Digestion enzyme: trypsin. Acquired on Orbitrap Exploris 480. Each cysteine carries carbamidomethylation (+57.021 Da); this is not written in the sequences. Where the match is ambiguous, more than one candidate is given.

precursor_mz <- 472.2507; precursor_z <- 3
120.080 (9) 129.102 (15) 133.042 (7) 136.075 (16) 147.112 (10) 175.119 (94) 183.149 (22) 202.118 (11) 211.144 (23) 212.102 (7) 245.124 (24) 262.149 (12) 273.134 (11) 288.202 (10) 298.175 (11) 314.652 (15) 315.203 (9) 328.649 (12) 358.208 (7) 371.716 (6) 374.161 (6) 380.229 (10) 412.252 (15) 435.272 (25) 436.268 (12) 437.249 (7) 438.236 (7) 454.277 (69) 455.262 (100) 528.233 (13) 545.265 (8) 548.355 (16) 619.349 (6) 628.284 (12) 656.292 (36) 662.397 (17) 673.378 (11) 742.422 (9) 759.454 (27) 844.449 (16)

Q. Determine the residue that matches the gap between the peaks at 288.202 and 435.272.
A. The two peaks differ by 147.070; this matches phenylalanine (F), residue mass 147.068.

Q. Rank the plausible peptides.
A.
* CGRPGQPNIFIR: 99%

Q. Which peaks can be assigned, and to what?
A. y1 175.119; b6 656.292; y6 759.454; y3 435.272; y5 662.397; y4 548.355; b5 528.233; b6++ 328.649; y6++ 380.229; y2 288.202; imm(F) 120.080; y6-NH3 742.422; a1 133.042; int. PN 212.102; y11-NH3++ 619.349; y6-NH3++ 371.716; b3 374.161

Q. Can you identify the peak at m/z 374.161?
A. m/z 374.161 is due to b3, that is, the first 3 residues (CGR), charge 1+.

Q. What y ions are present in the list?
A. y1, y2, y3, y4, y5 and y6.